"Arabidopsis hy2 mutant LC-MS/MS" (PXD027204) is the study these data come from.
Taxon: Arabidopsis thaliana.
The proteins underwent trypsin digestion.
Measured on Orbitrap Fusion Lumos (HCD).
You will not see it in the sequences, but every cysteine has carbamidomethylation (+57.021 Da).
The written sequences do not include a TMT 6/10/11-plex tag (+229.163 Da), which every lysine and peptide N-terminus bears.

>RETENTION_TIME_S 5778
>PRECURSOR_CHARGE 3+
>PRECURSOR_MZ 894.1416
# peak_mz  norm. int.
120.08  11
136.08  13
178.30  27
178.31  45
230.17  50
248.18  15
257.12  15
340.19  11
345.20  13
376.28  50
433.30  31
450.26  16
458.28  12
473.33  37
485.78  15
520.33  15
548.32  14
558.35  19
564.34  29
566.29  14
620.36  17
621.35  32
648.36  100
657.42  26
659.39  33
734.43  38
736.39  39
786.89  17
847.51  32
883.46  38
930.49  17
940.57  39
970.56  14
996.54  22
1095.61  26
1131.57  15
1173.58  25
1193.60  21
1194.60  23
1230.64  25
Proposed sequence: SSPFPGQNSVQQVVIFGDMGK
Match probability: 99%
Not ruled out: none
Mods: only the fixed ones; Monoisotopic mass: 2679.4096 Da; Matched intensity: 46%; Bond coverage: 12 of 20; Observed mass: 2679.403 Da; Stretches of unproven order: S1-F4, P5-Q7, N8-S9, Q11-V13
Peaks accounted for: y1 376.28, y2 433.30, y3 564.34, y4^2 340.19, y5 736.39, y6 883.46, y7 996.54, y8 1095.61, b4 648.36, b7 930.49, b9 1131.57, b10 1230.64, a4 620.36, immonium F 120.08, whole tag 230.17